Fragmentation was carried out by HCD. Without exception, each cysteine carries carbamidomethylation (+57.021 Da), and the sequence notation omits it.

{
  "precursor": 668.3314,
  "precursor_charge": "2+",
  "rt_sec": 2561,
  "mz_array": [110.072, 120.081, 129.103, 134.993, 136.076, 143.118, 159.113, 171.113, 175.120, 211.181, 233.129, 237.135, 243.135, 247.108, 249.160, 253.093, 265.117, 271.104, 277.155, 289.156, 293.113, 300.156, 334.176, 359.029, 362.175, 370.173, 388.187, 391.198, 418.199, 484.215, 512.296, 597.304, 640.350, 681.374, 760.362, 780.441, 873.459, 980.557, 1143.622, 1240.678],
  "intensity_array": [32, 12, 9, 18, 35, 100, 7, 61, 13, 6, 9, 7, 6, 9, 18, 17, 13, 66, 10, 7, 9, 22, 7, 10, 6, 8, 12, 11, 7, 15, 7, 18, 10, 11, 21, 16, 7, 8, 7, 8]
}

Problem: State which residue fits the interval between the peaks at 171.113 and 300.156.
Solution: It works out to 129.043, which fits glutamate (E) (residue mass 129.043).

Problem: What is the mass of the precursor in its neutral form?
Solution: First m/z − 1.00728, then × 2: 1334.648 Da.

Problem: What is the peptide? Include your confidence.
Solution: GLEYLYLNVHD
Probability correct: 99%
Runners-up: none in contention

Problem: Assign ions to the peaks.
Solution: 271.104 is y2, 370.173 is y3, 484.215 is y4, 597.304 is y5, 760.362 is y6, 873.459 is y7, 171.113 is b2, 300.156 is b3, 253.093 is y2-H2O, 143.118 is a2, 237.135 is internal-VH, 243.135 is internal-LE, 249.160 is internal-YL-CO, 265.117 is internal-EY-CO, 277.155 is internal-YL, 293.113 is internal-EY, 391.198 is internal-YLN, 110.072 is imm(H), 136.076 is imm(Y)

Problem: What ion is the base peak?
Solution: The m/z 143.118 peak is a2, meaning the first 2 residues (GL), charge 1+, minus CO.

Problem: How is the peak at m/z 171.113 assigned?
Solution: That's b2 at m/z 171.113, in other words the first 2 residues (GL), charge 1+.

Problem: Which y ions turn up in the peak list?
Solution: y2, y3, y4, y5, y6 and y7.

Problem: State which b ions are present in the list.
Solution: b2 and b3.